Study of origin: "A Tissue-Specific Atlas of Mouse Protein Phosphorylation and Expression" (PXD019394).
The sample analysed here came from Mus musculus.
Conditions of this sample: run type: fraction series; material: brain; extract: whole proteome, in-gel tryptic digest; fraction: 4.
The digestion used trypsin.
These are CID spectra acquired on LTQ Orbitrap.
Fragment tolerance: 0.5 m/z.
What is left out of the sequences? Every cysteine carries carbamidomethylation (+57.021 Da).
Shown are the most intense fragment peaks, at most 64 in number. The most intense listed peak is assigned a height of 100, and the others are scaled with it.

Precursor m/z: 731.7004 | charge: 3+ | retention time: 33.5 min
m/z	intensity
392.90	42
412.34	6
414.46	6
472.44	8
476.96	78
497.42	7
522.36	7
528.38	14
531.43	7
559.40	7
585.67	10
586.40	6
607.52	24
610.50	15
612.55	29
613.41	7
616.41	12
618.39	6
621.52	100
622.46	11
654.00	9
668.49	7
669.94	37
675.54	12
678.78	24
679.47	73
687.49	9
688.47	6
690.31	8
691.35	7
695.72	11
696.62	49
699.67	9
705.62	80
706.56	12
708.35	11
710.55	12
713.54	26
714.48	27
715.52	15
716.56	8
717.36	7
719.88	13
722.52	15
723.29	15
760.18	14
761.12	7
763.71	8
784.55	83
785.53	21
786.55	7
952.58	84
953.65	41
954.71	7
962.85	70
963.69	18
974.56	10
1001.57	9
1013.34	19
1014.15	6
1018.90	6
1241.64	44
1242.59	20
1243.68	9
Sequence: APTPGGGHPDSPGLPAPAGQQQR
Estimated confidence: confident, 99%
Competing matches: none
Elemental formula: C93H145N31O31; Mass error: +3.2 ppm; Intensity explained: 65%; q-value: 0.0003; Species: Mus musculus
Explained peaks: y7++ = 392.90, y9++ = 476.96, y4 = 559.40, y12++ = 610.50, b14-H2O++ = 612.55, y5 = 616.41, b14++ = 621.52, y13++ = 654.00, b15++ = 669.94, b8 = 675.54, y6 = 687.49, b16-H2O++ = 696.62, b16++ = 705.62, y22+++ = 708.35, y15++ = 760.18, y7 = 784.55, y7 iso1 = 785.53, y9 = 952.58, y9 iso1 = 953.65, y20++ = 962.85, b11 = 974.56, y21++ = 1013.34, b14 = 1241.64, b14 iso1 = 1242.59